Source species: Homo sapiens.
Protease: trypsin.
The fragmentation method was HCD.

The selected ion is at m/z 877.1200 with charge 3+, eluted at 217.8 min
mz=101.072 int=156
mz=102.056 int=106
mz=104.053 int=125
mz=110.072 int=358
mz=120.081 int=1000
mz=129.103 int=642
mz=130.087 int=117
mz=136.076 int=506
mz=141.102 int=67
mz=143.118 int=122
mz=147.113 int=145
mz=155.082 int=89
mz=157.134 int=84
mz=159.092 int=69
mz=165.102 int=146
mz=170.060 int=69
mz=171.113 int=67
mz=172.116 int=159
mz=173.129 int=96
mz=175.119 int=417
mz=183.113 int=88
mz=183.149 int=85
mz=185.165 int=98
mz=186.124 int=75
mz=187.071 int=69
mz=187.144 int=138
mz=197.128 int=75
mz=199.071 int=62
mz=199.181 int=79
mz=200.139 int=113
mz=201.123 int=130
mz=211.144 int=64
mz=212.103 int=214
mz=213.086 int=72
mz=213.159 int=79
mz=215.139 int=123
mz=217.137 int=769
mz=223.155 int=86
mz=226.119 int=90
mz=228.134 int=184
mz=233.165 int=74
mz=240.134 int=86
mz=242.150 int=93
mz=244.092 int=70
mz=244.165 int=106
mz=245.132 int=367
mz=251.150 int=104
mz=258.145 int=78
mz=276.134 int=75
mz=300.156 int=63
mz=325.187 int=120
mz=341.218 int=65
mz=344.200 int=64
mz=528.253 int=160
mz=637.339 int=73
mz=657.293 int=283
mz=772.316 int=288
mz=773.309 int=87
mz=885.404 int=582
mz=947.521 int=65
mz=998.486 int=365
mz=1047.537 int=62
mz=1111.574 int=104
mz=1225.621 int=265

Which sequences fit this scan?
MIVGTLKGFDQTINLILDESHER
How sure: 0.90

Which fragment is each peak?
101.072 [Imm-Q] | 102.056 [Imm-E] | 104.053 [Imm-M] | 110.072 [Imm-H] | 120.081 [Imm-F] | 175.119 [y1] | 185.165 [IV-CO internal] | 186.124 [KG internal] | 187.144 [TL-CO internal] | 197.128 [TL-H2O internal] | 200.139 [IN-CO internal] | 213.159 [IV internal] | 215.139 [TL internal] | 217.137 [a2] | 228.134 [IN internal] | 240.134 [VGT-H2O internal] | 244.092 [DQ internal] | 245.132 [b2] | 258.145 [VGT internal] | 341.218 [INL internal] | 344.200 [b3] | 528.253 [y4] | 637.339 [b12-H2O 2+] | 657.293 [y5] | 772.316 [y6] | 885.404 [y7] | 998.486 [y8] | 1111.574 [y9] | 1225.621 [y10]